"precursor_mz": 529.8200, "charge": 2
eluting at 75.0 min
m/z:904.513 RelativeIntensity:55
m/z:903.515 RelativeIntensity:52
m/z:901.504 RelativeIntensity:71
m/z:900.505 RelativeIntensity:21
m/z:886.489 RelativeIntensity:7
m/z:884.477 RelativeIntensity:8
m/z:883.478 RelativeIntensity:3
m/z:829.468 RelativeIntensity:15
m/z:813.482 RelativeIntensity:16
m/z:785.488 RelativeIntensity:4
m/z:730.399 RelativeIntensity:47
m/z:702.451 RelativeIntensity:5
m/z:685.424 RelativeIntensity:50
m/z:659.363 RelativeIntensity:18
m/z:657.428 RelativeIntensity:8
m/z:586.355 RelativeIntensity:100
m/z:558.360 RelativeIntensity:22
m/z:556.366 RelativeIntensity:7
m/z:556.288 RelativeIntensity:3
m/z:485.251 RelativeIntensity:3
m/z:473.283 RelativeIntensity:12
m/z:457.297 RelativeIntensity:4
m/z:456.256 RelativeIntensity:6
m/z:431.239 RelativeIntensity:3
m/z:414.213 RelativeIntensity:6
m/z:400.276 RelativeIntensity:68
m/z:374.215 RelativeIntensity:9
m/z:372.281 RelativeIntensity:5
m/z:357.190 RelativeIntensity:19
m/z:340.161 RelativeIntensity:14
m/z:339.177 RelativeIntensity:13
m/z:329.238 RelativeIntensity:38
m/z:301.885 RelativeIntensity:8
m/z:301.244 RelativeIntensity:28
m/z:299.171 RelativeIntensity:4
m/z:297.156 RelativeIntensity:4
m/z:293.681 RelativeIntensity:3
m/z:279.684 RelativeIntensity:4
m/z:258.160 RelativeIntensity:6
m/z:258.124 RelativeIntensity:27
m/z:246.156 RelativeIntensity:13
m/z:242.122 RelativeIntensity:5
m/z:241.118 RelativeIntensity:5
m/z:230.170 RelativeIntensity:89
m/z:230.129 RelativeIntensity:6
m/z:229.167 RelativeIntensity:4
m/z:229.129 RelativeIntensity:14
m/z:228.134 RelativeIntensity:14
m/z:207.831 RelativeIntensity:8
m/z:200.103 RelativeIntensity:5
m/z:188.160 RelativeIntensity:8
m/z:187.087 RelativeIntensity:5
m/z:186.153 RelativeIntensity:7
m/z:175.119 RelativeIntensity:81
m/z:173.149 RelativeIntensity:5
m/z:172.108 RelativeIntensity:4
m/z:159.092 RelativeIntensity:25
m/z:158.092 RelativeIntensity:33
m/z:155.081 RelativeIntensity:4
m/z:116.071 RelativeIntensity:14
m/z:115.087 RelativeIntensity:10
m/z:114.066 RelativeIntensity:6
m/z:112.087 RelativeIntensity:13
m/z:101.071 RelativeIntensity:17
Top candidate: [TMT6plex]-VAWVQAR (0.99)
Modifications: a TMT 6/10/11-plex tag on the N-terminus | Molecular formula: C46[13C]4H80N13[15N]O11 | Monoisotopic mass: 1057.6236 Da | Precursor mass error: +1.8 ppm | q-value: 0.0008 | Protein: Large ribosomal subunit protein uL3-like (Rpl3l, E9PWZ3) | Location: 194-200 | Protein's organism: Mus musculus | Neutral mass: 1057.625 Da
Ion assignments:
Imm-Q	101.071
Imm-R-NH3	112.087
y1-NH3	158.092
Imm-W	159.092
internal QA-CO	172.108
y1	175.119
internal QA	200.103
internal VQ	228.134
y2-NH3	229.129
internal AW-CO	230.129
intact tag	230.170
y2	246.156
internal AW	258.124
internal VQA	299.171
a1	301.244
b1	329.238
y3-NH3	357.190
a2	372.281
y3	374.215
b2	400.276
internal WVQ	414.213
y4-NH3	456.256
y4	473.283
internal AWVQ	485.251
a3	558.360
b3	586.355
a4	657.428
y5	659.363
b4	685.424
y6	730.399
a5	785.488
b5	813.482

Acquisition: In terms of species, the sample is from Mus musculus. Conditions of this sample: material: heart; mixed conditions: sexes and strains or genotypes in one TMT set; fraction: 3. The peptides result from digestion with trypsin. Which instrument and fragmentation? Q Exactive HF and HCD.